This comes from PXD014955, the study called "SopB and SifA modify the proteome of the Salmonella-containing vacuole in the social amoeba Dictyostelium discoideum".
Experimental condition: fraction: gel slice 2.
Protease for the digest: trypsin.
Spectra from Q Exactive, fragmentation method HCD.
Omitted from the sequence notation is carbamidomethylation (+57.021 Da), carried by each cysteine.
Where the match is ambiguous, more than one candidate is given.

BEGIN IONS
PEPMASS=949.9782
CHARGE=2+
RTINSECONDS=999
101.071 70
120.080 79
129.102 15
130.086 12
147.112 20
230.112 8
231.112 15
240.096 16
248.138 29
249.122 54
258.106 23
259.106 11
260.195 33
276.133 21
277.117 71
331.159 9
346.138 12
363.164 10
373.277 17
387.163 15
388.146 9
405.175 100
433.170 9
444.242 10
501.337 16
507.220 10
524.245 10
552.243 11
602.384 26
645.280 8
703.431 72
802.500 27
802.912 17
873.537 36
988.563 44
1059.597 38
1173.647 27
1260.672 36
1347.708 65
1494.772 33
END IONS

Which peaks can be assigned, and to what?
147.112 [y(1)], 260.195 [y(2)], 373.277 [y(3)], 501.337 [y(4)], 602.384 [y(5)], 703.431 [y(6)], 802.500 [y(7)], 873.537 [y(8)], 988.563 [y(9)], 1059.597 [y(10)], 1173.647 [y(11)], 1260.672 [y(12)], 1347.708 [y(13)], 1494.772 [y(14)], 277.117 [b(2)], 405.175 [b(3)], 552.243 [b(4)], 129.102 [y(1)-H2O], 130.086 [y(1)-NH3], 802.912 [y(15)-H2O^2], 259.106 [b(2)-H2O], 387.163 [b(3)-H2O], 388.146 [b(3)-NH3], 249.122 [a(2)], 524.245 [a(4)], 230.112 [TQ internal], 240.096 [EQ-H2O internal], 248.138 [QF-CO internal], 258.106 [EQ internal], 276.133 [QF internal], 331.159 [TTQ internal], 363.164 [QFS internal], 444.242 [TTQI internal], 101.071 [imm Q], 120.080 [imm F]

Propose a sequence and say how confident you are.
FEQFSSNADAVTTQILK (near certain)

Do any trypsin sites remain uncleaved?
None present.

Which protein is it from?
ATP synthase subunit alpha, mitochondrial (atp1, Q9XPJ9, Dictyostelium discoideum), residues 415 to 431.

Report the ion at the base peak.
m/z 405.175 corresponds to b(3), i.e. the first 3 residues (FEQ), charge 1+.

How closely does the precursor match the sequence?
Theoretical m/z 949.9784; mass error -0.2 ppm.